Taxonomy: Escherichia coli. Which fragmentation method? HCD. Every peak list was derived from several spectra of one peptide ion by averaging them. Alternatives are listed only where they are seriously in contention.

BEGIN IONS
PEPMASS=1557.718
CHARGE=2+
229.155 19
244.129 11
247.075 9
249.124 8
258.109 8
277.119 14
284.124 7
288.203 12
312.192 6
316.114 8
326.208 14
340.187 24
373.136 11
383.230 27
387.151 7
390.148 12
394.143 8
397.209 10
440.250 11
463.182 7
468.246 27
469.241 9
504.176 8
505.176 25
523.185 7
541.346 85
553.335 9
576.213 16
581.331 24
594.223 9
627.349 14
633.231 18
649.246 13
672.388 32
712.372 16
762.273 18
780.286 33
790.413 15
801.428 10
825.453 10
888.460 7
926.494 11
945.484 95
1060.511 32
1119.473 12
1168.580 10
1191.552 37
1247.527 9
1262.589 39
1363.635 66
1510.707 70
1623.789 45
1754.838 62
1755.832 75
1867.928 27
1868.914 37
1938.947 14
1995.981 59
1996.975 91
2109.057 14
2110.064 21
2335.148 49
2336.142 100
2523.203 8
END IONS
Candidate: EFMDAGEPEIGAIMLFTAMDGSEMPGVIR (prob. 99%)
PTMs: none; Monoisotopic mass: 3113.4218 Da; Explained intensity: 86%; Cleavages seen: 21 of 28; From protein: FKBP-type 16 kDa peptidyl-prolyl cis-trans isomerase (fkpB, P0AEM0)
Labelled peaks:
ion	m/z
y22 13C	2336.142
y9	945.484
y19 13C	1996.975
y5	541.346
y16 13C	1755.832
y14	1510.707
y13	1363.635
y16	1754.838
y19	1995.981
y22	2335.148
y15	1623.789
y12	1262.589
y17 13C	1868.914
y11	1191.552
b7	780.286
y6	672.388
y10	1060.511
y17	1867.928
internal PEIGA	468.246
b4-H2O	505.176
internal PEIGAI	581.331
internal PEI	340.187
y20 13C	2110.064
b7-H2O	762.273
b6-H2O	633.231
b5-H2O	576.213
y18	1938.947
b2	277.119
y20	2109.057
b3-H2O	390.148
y2	288.203
b10	1119.473
internal DAGE	373.136
y7	801.428
internal PEIG	397.209
internal MD	247.075
b12	1247.527
b5	594.223
internal PEIGA 13C	469.241
a2	249.124
internal AGE	258.109
internal FMD	394.143
internal GEP	284.124
b4	523.185
y8	888.460